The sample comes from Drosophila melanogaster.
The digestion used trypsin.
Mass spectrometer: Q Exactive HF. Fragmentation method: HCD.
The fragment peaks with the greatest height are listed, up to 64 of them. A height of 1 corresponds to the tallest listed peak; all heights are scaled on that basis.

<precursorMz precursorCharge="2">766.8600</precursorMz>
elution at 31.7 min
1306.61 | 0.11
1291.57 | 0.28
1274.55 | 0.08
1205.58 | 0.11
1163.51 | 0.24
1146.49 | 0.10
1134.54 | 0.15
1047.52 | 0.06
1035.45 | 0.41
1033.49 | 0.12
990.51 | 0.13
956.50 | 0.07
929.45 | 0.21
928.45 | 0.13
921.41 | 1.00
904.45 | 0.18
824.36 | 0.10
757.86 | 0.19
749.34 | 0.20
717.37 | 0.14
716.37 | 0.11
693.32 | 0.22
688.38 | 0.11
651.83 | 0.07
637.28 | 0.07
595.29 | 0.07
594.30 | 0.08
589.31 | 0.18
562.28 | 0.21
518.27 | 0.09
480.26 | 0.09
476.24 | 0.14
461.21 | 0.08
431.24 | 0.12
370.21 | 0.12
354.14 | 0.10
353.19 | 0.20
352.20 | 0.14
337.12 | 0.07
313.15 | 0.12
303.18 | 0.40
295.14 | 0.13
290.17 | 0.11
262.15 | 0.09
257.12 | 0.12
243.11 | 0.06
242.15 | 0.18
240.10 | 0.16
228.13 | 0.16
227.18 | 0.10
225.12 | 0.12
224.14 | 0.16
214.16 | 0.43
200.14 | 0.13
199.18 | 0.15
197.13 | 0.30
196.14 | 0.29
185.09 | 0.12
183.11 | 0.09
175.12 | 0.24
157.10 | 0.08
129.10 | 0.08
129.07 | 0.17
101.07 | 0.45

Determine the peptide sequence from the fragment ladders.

The neutral mass is 1531.705 Da for the 2+ precursor at m/z 766.8600.

y series, read from the C-terminus, beginning at water plus a proton (19.018):
y1 175.12: +156.10 = R
y2 303.18: +128.06 = Q
y3 431.24: +128.06 = Q
y4 562.28: +131.04 = M
y5 693.32: +131.04 = M
y6 824.36: +131.04 = M
y7 921.41: +97.05 = P
y8 1035.45: +114.04 = N
y9 1163.51: +128.06 = Q
y10 1291.57: +128.06 = Q
From: last y ion; to: whole peptide (MH+); difference: 241.14 = a gap that may be L/I + Q (this step gives no order)

b series | from N-terminus | start H+ (1.007):
b2 242.15: +241.14 = a gap that may be L/I + Q (this step gives no order)
b3 370.21: +128.06 = Q

Combined: [gap 241.14]QQNPMMMQQR. These steps give only the mass of each gap.

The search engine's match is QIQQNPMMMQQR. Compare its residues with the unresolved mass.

Gap 241.14 -> QI (241.143)
Total: 1531.706 Da calculated, 1531.705 Da from the precursor.

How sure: confident
Peaks accounted for:
101.07 → a1
175.12 → y1
214.16 → a2
224.14 → b2-H2O
225.12 → b2-NH3
242.15 → b2
243.11 → int(QN)
257.12 → int(QQ)
303.18 → y2
352.20 → b3-H2O
353.19 → b3-NH3
370.21 → b3
431.24 → y3
461.21 → y7++
480.26 → b4-H2O
562.28 → y4
594.30 → b5-H2O
595.29 → b5-NH3
693.32 → y5
757.86 → precursor-H2O++
824.36 → y6
921.41 → y7
1035.45 → y8
1146.49 → y9-NH3
1163.51 → y9
1274.55 → y10-NH3
1291.57 → y10